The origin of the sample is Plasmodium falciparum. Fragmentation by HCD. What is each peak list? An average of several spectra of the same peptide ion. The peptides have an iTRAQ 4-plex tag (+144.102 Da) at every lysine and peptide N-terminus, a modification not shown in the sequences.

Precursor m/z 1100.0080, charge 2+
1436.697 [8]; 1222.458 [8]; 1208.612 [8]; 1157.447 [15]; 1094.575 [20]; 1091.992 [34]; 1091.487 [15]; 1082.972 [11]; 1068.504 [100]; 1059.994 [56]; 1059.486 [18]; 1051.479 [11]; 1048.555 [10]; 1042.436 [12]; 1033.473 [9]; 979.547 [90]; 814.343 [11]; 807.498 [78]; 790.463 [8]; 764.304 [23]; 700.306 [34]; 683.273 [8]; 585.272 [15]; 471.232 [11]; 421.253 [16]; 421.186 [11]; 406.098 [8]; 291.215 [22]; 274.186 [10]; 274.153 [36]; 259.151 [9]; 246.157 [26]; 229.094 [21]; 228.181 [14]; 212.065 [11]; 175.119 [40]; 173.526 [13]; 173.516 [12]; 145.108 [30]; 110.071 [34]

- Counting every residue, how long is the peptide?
  The peptide has 16 residues.

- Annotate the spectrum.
  cleaved tag 145.11
y1 175.12
a1 246.16
b1 274.15
y2 274.19
b2 421.19
y3 421.25
b3-CH4SO 471.23
b4-CH4SO 585.27
b5-CH4SO 700.31
b5 764.30
y5-NH3 790.46
y5 807.50
b6-CH4SO 814.34
y7 979.55
b8-CH4SO 1042.44
precursor-NH3(2+) 1091.49
precursor-NH3(2+) M+1 1091.99

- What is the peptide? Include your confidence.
  EM(ox)NNDNNNNGDNKFVR
Estimated probability: 99%

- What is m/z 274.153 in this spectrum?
  m/z 274.153 is labelled b1, which refers to the first residue (E), charge 1+.

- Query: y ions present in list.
  y1, y2, y3, y5 and y7.